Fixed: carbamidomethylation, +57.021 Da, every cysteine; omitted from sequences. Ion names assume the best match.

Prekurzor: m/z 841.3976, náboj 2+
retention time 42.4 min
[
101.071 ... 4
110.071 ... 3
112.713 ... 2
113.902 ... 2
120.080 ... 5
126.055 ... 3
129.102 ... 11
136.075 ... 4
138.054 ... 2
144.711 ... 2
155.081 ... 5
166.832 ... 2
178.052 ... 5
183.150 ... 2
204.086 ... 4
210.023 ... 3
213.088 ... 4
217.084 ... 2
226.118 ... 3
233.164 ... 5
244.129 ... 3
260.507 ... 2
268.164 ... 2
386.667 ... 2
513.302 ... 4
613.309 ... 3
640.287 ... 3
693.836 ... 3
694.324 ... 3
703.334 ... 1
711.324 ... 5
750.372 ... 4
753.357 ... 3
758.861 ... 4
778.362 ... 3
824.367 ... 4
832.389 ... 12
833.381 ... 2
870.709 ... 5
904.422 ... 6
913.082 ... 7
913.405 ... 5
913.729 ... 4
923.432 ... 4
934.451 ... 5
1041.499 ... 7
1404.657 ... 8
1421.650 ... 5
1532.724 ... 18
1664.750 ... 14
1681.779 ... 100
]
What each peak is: 904.42 [y7], 1041.50 [y8 +H], 1421.65 [y12], 711.32 [y12++], 778.36 [b7], 934.45 [b8 +R], 1404.66 [b12], 1532.72 [b13 +Q], 758.86 [y13-H2O++], 693.84 [b12-H2O++], 694.32 [b12-NH3++], 233.16 [a2], 832.39 [prec-H2O++], 1681.78 [prec], 101.07 [Q immonium], 110.07 [H immonium], 120.08 [F immonium]
Peptide call: FLGEGHHRVQENQM - good
Calculated mass: 1680.7791 Da
Precursor error: +0.9 ppm
Intensity explained: 61%
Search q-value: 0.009
Source protein: Secretogranin-1 (CHGB, P05060)
Protein positions: 440-453
Protein's organism: Homo sapiens
Stretches of unproven order: F1-L2, G3-H6, V9-N12

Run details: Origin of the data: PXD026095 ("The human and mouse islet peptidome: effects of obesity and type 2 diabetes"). The study covers Homo sapiens and Mus musculus. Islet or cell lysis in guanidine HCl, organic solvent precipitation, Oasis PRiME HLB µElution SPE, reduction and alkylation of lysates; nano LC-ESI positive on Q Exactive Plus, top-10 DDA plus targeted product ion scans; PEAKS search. The peptides were measured without protease digestion.